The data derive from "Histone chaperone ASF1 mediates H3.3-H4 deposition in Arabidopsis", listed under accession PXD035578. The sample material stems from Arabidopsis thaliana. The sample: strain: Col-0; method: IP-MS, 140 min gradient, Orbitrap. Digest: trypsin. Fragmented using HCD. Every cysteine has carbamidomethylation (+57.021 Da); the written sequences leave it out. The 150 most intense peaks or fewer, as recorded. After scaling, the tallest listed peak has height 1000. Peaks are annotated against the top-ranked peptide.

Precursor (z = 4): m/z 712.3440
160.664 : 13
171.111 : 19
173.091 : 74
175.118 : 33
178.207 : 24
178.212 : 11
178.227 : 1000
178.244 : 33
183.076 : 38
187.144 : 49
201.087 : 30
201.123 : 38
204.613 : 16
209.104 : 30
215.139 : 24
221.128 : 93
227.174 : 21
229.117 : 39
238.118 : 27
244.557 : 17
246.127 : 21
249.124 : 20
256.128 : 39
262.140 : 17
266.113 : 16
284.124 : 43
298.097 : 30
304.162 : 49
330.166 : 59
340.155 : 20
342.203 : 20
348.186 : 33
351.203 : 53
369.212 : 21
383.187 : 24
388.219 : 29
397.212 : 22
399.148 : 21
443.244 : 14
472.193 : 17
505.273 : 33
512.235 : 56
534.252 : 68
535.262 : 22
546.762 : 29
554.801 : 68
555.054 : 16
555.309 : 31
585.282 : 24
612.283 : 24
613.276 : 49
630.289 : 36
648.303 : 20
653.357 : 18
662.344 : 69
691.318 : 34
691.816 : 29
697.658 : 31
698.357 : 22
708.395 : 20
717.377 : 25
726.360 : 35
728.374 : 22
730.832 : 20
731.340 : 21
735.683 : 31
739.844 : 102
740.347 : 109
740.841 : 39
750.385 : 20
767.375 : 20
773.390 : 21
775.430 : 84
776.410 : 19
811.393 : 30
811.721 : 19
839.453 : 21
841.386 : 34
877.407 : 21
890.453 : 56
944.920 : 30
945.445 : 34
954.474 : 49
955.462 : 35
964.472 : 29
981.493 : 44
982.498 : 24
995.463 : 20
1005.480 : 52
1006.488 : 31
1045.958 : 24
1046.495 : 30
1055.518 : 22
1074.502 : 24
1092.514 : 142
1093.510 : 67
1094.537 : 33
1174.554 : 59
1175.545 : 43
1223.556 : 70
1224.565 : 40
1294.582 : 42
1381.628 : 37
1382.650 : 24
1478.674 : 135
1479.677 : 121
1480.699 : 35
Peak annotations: 175.118: y1 +R | 304.162: y2 +E | 534.252: y4 +TE | 662.344: y5 +K | 775.430: y6 +L | 388.219: y6(2+) | 890.453: y7 +D | 1005.480: y8 +D | 1092.514: y9 +S | 546.762: y9(2+) | 1223.556: y10 +M | 612.283: y10(2+) | 1294.582: y11 +A | 1381.628: y12 +S | 691.318: y12(2+) | 1478.674: y13 +P | 739.844: y13(2+) | 944.920: y16(2+) +HCI | 630.289: y16(3+) | 995.463: y17(2+) +T | 697.658: y18(3+) +T | 811.393: y21(3+) +DIL | 201.087: b2 +EA | 1074.502: y9-H2O | 730.832: y13-H2O(2+) | 731.340: y13-NH3(2+) | 183.076: b2-H2O | 284.124: b3-H2O | 397.212: b4-H2O | 512.235: b5-H2O | 839.453: b8-H2O | 173.091: a2 | 238.118: internal-PSA-H2O | 256.128: internal-PSA | 330.166: internal-TLD | 342.203: internal-LDI | 369.212: internal-IPSA | 691.816: y12(2+) isotope | 740.347: y13(2+) isotope | 811.721: y21(3+) isotope | 1006.488: y8 isotope | 1093.510: y9 isotope | 1224.565: y10 isotope | 1479.677: y13 isotope
ID: EATLDILTTHCIPSAMSDDLKTEER
Confidence: confident, 99%
Runners-up: none
Mods: only the fixed ones; Molecular formula: C118H196N32O45S2; Error: -0.2 ppm; Matched intensity: 43%; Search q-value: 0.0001; Order taken from the database: E1-A2, T3-L4, D5-L7, H10-I12, T22-E23